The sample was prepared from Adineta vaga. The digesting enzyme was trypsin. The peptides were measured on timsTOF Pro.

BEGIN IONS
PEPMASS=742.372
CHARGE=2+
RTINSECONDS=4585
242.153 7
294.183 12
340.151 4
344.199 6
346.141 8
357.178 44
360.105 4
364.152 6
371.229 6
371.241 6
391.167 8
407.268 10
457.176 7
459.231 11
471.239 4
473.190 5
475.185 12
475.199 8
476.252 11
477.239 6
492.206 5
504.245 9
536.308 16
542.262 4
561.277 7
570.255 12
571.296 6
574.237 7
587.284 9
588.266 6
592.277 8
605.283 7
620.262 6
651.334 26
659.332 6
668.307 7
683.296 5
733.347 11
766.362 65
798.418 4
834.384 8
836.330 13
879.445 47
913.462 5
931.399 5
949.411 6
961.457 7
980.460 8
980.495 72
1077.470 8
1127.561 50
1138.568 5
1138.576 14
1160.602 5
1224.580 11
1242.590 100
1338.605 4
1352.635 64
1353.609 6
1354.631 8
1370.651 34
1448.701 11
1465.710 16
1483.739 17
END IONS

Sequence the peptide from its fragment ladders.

The neutral mass of the precursor (m/z 742.372, 2+) is 1482.729 Da.

From a start of water plus a proton (19.018), the y ions read from the C-terminal end:
y2 294.183: +275.165 = a gap (could be F + K, in either order)
y3 407.268: +113.085 = L/I
y4 536.308: +129.040 = E
y5 651.334: +115.026 = D
y6 766.362: +115.028 = D
y7 879.445: +113.083 = L/I
y8 980.495: +101.050 = T
y9 1127.561: +147.066 = F
y10 1242.590: +115.029 = D
y11 1370.651: +128.061 = Q
Remainder from the last y ion to MH+: 113.09 = L/I

b series read N-terminus first; origin at a proton (1.007):
b2 242.153: +241.146 = a gap (could be L/I + Q, in either order)
b3 357.178: +115.025 = D
b4 504.245: +147.067 = F
b? 1077.470: +573.225 = an unread stretch
End of the b ladder to MH+ - H2O: 388.26 = an unread stretch

That gives LQDFTLDDEL(275.165 Da); these steps do not settle the rest. Read L as L or I.

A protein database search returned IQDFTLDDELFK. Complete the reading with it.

275.165 Da is FK, whose residues add up to 275.163.
Calculated mass 1482.724 Da; observed 1482.729 Da.

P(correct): 0.99
What each peak is: 242.153 is b2 | 294.183 is y2 | 340.151 is b3-NH3 | 346.141 is int(DFT-H2O) | 357.178 is b3 | 360.105 is int(DDE) | 364.152 is int(DFT) | 407.268 is y3 | 473.190 is int(LDDE) | 476.252 is a4 | 492.206 is int(QDFT) | 504.245 is b4 | 536.308 is y4 | 587.284 is b5-H2O | 588.266 is b5-NH3 | 651.334 is y5 | 766.362 is y6 | 879.445 is y7 | 931.399 is b8-NH3 | 980.495 is y8 | 1077.470 is b9 | 1127.561 is y9 | 1224.580 is y10-H2O | 1242.590 is y10 | 1352.635 is y11-H2O | 1353.609 is y11-NH3 | 1370.651 is y11 | 1483.739 is parent